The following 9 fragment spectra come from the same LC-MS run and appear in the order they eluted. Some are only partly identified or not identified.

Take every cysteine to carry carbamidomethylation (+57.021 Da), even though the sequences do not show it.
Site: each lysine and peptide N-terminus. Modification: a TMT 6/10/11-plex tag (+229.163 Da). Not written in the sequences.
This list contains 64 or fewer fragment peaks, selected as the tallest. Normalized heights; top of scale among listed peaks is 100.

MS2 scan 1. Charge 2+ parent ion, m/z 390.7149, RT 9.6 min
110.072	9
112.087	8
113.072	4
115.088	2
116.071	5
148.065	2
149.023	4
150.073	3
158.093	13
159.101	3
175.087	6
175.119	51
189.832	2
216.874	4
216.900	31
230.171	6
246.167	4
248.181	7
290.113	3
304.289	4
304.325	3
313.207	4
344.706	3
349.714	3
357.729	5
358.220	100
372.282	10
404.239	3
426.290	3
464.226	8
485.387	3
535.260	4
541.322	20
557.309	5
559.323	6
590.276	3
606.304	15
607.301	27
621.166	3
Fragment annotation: no ion series assigned
Best match: not identified

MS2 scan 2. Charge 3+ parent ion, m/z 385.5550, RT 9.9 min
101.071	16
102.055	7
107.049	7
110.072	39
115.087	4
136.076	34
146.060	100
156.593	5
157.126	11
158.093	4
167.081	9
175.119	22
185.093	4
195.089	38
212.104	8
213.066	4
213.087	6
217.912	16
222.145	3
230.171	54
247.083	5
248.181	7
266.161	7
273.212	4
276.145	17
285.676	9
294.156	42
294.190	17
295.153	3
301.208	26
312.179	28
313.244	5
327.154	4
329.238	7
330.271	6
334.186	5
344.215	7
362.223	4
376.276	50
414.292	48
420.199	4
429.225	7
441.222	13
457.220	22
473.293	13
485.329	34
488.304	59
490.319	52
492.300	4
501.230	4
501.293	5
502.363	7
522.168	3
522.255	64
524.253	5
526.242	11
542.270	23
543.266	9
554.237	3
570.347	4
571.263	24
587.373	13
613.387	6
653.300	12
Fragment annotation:
y1 +R	175.119
y2 +H	312.179
y2^2	156.593
y3 +E	441.222
y4 +T	542.270
b1 +A	301.208
b2 +L	414.292
b3 +A	485.329
b4 +Q	613.387
y1-NH3	158.093
y2-NH3	295.153
y4-H2O	524.253
y5-NH3	653.300
y5-NH3^2	327.154
a1	273.212
immonium Q	101.071
immonium E	102.055
immonium H	110.072
tag ion	230.171
Best match: ALAQTEHR [99%]
Explained intensity: 32%
Backbone bonds with an ion: 7 of 7
Organism: Rattus norvegicus
Stretches of unproven order: none

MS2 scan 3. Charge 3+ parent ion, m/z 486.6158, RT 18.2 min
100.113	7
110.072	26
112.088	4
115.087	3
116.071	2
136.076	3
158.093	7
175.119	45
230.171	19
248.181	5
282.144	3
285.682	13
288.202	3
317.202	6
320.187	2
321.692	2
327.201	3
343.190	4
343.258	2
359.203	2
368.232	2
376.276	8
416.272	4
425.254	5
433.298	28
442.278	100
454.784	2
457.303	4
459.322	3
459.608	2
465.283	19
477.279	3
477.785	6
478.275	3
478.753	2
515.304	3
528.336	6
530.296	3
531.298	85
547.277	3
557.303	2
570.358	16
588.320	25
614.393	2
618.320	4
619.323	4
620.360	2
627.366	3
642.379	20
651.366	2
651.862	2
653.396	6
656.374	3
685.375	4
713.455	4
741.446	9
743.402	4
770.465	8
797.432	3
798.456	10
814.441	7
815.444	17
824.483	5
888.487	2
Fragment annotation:
y1 +K	376.276
y2 +G	433.298
y3 +H	570.358
y3^2	285.682
y4^2 +M(ox)	359.203
b1 +L	343.258
b2 +N	457.303
b3 +A	528.336
b4 +N	642.379
b5 +V	741.446
b6 +M(ox)	888.487
y2-NH3	416.272
y4-CH4SO	653.396
y4-CH4SO^2	327.201
b6-CH4SO	824.483
a5	713.455
parent-CH4SO^3	465.283
immonium H	110.072
tag ion	230.171
Best match: LNANVM(ox)HGK [99%]
Explained intensity: 32%
Backbone bonds with an ion: 8 of 8
Stretches of unproven order: none

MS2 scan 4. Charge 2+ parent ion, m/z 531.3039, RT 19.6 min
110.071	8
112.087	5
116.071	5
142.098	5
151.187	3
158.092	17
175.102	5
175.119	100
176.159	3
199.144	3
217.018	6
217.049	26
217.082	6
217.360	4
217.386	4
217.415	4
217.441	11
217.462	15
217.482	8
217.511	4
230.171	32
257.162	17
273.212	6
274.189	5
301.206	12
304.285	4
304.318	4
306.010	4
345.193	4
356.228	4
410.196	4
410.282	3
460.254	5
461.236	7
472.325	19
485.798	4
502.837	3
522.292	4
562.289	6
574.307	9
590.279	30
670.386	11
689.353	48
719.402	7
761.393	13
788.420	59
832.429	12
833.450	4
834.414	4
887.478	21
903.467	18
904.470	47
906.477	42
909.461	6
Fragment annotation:
y1 +R	175.119
y2 +V	274.189
y4 +VV	472.325
y6 +CE	761.393
b1 +A	301.206
b2 +C	461.236
b3 +E	590.279
b4 +V	689.353
b5 +V	788.420
b6 +V	887.478
y1-NH3	158.092
y2-NH3	257.162
y3-NH3	356.228
a1	273.212
a3	562.289
parent-H2O^2	522.292
internal VV	199.144
immonium R-NH3	112.087
tag ion	230.171
Best match: ACEVVVR [99%]
Explained intensity: 57%
Backbone bonds with an ion: 6 of 6
Organism: Rattus norvegicus
Stretches of unproven order: none

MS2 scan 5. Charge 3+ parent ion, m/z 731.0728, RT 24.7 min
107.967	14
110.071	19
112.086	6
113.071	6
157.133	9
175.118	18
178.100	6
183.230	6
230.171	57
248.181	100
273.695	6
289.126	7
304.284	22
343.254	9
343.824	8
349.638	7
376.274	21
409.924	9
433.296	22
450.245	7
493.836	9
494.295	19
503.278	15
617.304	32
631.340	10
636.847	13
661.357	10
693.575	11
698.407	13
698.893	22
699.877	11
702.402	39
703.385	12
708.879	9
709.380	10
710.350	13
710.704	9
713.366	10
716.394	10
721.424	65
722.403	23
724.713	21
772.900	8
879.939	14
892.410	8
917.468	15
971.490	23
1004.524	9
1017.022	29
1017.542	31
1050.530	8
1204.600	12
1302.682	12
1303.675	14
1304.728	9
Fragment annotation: no ion series assigned
Best match: none found

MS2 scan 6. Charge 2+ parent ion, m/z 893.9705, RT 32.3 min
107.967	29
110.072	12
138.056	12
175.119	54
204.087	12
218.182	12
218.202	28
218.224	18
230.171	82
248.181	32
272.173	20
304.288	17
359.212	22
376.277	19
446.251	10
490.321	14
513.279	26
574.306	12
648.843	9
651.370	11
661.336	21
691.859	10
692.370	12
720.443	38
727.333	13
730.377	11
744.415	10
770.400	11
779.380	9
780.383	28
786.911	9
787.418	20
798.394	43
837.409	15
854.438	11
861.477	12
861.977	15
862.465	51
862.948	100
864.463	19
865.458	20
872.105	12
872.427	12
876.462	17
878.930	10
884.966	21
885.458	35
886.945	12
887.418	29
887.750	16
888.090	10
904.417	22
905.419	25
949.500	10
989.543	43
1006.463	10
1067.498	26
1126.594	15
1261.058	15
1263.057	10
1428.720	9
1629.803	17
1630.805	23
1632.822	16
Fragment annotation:
y1 +R	175.119
y6	720.443
y9 +PGD	989.543
y10 +H	1126.594
y13 +SQS	1428.720
b1 +E	359.212
b2 +S	446.251
b3 +Q	574.306
b4 +S	661.336
b5 +H	798.394
b8 +PGD	1067.498
b5-H2O	780.383
a5	770.400
parent-H2O^2	884.966
parent-NH3^2	885.458
immonium H	110.072
tag ion	230.171
Best match: ESQSHPGDFVLSVR [99%]
Explained intensity: 36%
Backbone bonds with an ion: 7 of 13
Organism: Rattus norvegicus
Stretches of unproven order: P6-D8, F9-V13

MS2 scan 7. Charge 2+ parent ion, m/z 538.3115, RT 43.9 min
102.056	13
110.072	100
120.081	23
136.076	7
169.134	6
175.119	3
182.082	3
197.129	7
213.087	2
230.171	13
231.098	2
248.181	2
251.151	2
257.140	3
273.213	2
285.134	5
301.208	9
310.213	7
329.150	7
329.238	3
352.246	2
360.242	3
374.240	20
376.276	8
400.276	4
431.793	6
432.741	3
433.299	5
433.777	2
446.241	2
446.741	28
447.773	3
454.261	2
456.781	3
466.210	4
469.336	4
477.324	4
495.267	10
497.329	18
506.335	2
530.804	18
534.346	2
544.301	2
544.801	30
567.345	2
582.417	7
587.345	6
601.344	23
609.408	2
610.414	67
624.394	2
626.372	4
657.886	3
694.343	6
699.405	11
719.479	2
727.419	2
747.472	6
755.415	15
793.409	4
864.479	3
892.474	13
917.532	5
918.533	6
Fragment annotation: no ion series assigned
Best match: no reliable match

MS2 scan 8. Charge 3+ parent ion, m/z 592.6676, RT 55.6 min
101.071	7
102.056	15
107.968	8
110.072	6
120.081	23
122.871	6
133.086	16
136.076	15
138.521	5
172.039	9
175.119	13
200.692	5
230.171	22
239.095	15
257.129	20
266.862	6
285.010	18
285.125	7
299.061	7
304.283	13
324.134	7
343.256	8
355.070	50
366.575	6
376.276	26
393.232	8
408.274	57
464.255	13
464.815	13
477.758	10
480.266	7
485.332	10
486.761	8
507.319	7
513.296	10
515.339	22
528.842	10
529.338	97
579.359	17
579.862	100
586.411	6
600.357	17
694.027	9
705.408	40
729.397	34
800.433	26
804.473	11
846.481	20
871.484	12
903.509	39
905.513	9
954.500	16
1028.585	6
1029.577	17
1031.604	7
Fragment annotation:
y1 +R	175.119
y3 +AF	393.232
y4 +A	464.255
y6 +LQ	705.408
y7 +V	804.473
y8 +T	905.513
b3 +AAL	485.332
b4 +D	600.357
b5 +E	729.397
b6 +A	800.433
b7 +A	871.484
y9-NH3^2	480.266
y10-H2O	1029.577
b8-H2O	954.500
immonium Q	101.071
immonium E	102.056
immonium F	120.081
tag ion	230.171
Best match: AALDEAATVLQAAFR [99%]
Explained intensity: 30%
Backbone bonds with an ion: 10 of 14
Organism: Rattus norvegicus
Stretches of unproven order: A1-L3, L10-Q11, A13-F14

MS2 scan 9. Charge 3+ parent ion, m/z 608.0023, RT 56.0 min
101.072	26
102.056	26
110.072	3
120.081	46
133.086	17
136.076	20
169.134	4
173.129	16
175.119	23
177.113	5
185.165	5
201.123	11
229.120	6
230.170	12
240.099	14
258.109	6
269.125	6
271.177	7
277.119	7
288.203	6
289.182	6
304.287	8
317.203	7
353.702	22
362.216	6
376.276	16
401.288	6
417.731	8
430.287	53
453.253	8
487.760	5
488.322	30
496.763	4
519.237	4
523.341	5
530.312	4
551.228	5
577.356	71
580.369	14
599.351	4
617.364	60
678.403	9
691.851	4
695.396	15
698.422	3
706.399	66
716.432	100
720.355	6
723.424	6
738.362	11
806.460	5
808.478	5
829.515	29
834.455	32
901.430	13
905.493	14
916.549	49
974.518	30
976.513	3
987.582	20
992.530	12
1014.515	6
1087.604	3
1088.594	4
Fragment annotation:
y1 +K	376.276
y2 +F	523.341
y3 +G	580.369
y4 +D	695.396
y5 +L	808.478
b4	738.362
b5 +Y	901.430
b6 +L	1014.515
b4-H2O	720.355
immonium E	102.056
immonium F	120.081
immonium Y	136.076
tag ion	230.170
Best match: EMFTYLLDGFK [90%]
Explained intensity: 19%
Backbone bonds with an ion: 7 of 10
Stretches of unproven order: E1-T4

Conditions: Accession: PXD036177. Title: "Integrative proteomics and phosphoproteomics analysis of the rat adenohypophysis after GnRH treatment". Species sampled: Rattus norvegicus. Conditions of this sample: material: adenohypophysis; multiplexed conditions: negative control and GnRH (gonadorelin) treated. The peptides result from digestion with trypsin. Fragment spectra were generated by HCD and measured on Q Exactive HF.